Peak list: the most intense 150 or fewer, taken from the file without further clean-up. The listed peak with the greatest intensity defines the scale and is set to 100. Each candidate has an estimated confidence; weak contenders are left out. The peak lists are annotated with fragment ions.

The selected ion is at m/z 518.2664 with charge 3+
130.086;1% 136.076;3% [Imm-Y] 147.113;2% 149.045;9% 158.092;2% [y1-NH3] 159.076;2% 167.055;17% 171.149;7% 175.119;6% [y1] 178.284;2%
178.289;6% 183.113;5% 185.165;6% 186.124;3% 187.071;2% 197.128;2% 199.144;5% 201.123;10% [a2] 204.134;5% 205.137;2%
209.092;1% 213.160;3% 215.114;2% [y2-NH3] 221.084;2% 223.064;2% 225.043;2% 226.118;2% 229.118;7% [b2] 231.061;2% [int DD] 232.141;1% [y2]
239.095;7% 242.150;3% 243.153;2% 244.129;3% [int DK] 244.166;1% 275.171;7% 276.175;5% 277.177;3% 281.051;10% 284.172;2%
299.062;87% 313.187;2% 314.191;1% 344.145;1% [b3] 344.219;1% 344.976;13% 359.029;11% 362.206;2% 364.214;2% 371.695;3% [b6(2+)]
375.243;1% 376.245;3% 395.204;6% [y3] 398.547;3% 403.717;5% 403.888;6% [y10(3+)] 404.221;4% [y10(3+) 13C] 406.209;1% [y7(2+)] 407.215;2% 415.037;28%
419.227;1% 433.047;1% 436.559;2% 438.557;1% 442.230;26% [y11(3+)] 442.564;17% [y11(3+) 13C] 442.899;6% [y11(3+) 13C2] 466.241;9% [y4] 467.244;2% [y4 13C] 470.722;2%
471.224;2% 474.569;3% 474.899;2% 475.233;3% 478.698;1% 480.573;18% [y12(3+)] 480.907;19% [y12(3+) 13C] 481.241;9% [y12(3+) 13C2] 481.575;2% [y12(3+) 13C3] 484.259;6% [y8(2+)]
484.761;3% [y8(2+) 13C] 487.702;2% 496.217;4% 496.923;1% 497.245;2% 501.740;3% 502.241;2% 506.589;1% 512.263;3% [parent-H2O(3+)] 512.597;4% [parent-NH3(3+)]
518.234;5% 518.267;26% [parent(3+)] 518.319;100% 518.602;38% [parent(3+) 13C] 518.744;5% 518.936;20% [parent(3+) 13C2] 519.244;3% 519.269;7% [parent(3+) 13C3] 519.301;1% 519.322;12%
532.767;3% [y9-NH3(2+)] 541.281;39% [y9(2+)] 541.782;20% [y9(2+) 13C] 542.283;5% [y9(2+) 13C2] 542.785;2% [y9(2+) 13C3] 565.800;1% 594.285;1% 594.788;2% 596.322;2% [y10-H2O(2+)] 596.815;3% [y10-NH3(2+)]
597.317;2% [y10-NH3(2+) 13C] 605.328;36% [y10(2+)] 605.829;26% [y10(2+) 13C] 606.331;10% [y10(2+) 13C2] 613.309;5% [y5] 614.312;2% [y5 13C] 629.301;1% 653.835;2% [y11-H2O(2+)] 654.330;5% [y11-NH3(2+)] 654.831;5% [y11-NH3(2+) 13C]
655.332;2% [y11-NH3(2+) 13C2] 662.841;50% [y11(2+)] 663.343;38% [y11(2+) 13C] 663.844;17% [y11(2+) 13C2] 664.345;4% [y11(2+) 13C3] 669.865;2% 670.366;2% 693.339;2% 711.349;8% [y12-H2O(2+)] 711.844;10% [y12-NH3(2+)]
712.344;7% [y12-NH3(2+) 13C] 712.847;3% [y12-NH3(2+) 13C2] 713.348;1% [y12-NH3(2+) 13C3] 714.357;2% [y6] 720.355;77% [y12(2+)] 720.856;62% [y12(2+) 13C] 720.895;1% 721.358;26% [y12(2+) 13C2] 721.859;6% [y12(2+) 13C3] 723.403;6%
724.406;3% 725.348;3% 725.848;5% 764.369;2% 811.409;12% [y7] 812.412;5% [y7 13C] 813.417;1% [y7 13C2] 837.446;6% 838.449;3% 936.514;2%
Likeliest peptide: LDDKNRPTFAYGR (secure, 99%)
Formula: C68H105N21O21; Monoisotopic mass: 1551.7794 Da; Error: -1.3 ppm; Explained intensity: 61%; Bond coverage: 12 of 12; Order not shown by the fragments: none

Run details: The sample under study is from Escherichia coli. Anti-FLAG pulldown with TEV elution; sulfo-SDA crosslinking (50-1000 µM) with UV stimulation at 365 nm; LysC/trypsin digestion; Superdex peptide SEC fractionation; nanoLC on 50 cm EASY-Spray C18; Orbitrap Fusion Lumos DDA with HCD; xiSEARCH. Conditions of this sample: run type: fraction series; strain: K12; material: affinity pull-down eluate from cell lysate; genotype: SPA-tagged rpoB; treatment: anti-FLAG pull-down, bait RpoB; extract: sulfo-SDA crosslinked tryptic peptides, peptide size exclusion fraction; fraction: SEC fraction 11. Proteins were subjected to digestion with trypsin. Instrument: Orbitrap Fusion Lumos.